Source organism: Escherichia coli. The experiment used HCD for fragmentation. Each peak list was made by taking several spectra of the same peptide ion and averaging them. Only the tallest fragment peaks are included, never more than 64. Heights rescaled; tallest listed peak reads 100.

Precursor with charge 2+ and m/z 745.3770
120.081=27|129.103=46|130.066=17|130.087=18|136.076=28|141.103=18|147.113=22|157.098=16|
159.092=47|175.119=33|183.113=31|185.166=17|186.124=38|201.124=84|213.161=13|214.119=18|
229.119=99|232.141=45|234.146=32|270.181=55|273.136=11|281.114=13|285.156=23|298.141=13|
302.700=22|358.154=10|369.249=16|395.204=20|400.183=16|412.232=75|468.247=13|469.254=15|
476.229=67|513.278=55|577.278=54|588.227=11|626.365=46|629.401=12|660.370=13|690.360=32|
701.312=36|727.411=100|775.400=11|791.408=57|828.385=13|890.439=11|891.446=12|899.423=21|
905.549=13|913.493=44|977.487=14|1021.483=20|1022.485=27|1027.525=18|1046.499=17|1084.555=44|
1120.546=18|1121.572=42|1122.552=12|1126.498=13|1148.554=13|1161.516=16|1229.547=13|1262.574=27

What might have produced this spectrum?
{"IDIGNWTITPGM(+15.99)R": 0.99}

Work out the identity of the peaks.
y1+ 175.119; y4+ 476.229; y5+ 577.278; y6+ 690.360; y7+ 791.408; y8+ 977.487; y10+ 1148.554; b2+ 229.119; y4-CH4SO+ 412.232; y5-CH4SO+ 513.278; y6-CH4SO+ 626.365; y7-CH4SO+ 727.411; y8-CH4SO+ 913.493; y9-CH4SO+ 1027.525; y10-CH4SO+ 1084.555; a2+ 201.124; internal IGN 285.156; internal GNW 358.154; internal DIGN 400.183; immonium W 159.092

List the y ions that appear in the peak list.
y1, y4, y5, y6, y7, y8 and y10.